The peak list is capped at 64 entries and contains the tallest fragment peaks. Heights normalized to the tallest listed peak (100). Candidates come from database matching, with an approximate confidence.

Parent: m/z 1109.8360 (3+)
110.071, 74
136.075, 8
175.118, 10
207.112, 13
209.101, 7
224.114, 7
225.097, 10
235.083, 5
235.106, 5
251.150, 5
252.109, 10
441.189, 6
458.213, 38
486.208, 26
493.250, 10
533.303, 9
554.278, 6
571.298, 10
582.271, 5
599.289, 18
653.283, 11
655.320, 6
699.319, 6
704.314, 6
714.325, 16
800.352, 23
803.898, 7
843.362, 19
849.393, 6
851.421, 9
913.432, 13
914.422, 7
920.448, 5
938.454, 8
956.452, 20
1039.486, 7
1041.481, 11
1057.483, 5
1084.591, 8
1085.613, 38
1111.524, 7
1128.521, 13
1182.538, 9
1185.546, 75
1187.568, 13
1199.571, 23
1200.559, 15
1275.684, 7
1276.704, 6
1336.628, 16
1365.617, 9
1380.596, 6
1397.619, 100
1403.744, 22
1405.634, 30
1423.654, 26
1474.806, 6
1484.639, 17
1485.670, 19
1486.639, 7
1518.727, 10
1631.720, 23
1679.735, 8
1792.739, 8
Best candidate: AYNHLDELTAAHSLC(+57.02)FSPDGSQLFC(+57.02)GFNR
P(correct): 0.99
Elemental formula: C145H211N41O46S2; Precursor mass error: -0.3 ppm; Matched intensity: 77%; Backbone bonds with an ion: 21 of 28; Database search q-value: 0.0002; Neutral mass: 3326.486 Da
Peak identities: Imm-H (110.071), Imm-Y (136.075), y(1) (175.118), a(2) (207.112), int AH (209.101), int NH-CO (224.114), int HS (225.097), b(2) (235.106), int HL (251.150), int NH (252.109), a(4) (458.213), b(4) (486.208), y(4) (493.250), a(5) (571.298), b(5)-NH3 (582.271), b(5) (599.289), y(5) (653.283), y(12)²⁺ (699.319), b(6) (714.325), y(6) (800.352), b(7) (843.362), y(7) (913.432), b(8)-H2O (938.454), b(8) (956.452), b(9)-H2O (1039.486), y(8) (1041.481), b(9) (1057.483), b(10)-NH3 (1111.524), b(10) (1128.521), b(11)-NH3 (1182.538), y(10) (1185.546), b(11) (1199.571), b(12) (1336.628), y(12)-NH3 (1380.596), y(12) (1397.619), b(13)-H2O (1405.634), b(13) (1423.654), y(13) (1484.639), b(14)-H2O (1518.727), y(14) (1631.720), b(15)-NH3 (1679.735)

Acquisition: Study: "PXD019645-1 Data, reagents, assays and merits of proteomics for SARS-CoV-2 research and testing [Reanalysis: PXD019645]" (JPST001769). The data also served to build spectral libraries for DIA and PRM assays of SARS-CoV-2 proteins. Proteins were subjected to digestion with trypsin. Data were collected on Orbitrap Fusion Lumos.